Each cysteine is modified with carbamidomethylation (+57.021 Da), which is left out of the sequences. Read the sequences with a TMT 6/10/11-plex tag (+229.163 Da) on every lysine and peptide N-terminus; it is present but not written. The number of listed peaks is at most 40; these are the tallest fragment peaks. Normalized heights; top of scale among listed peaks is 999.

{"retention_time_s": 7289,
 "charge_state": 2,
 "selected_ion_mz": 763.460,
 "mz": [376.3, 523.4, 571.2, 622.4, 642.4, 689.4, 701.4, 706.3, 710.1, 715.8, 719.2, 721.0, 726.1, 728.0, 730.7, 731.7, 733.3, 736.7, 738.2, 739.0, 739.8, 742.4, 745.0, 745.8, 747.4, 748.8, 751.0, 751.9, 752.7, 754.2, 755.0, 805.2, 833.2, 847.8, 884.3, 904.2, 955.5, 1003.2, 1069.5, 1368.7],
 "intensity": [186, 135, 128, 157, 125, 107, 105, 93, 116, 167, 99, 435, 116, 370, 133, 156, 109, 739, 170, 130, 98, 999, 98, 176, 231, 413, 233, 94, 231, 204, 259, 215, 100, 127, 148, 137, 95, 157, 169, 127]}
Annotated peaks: 376.3 (y1), 523.4 (y2), 622.4 (y3), 721.0 (y4), 884.3 (y5), 955.5 (y6), 1069.5 (y7), 571.2 (b3), 642.4 (b4), 805.2 (b5), 904.2 (b6), 754.2 (prec-H2O++)
Best hit: NINAYVVFK
Reliability: 0.99
Not ruled out: nothing close
Theoretical neutral mass: 1524.9070 Da
Intensity explained: 26%
Backbone bonds with an ion: 7 of 8
Protein match: RNA-binding protein 34 (RBM34, P42696)
Location: 243-251
Protein's organism: Homo sapiens
Residues the ladder does not order: N1-I2

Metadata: Organism(s): Homo sapiens. enzyme=trypsin. Precursors were fragmented using CID; instrument: Orbitrap Fusion. The fragment scans are low resolution (about ±0.5 m/z).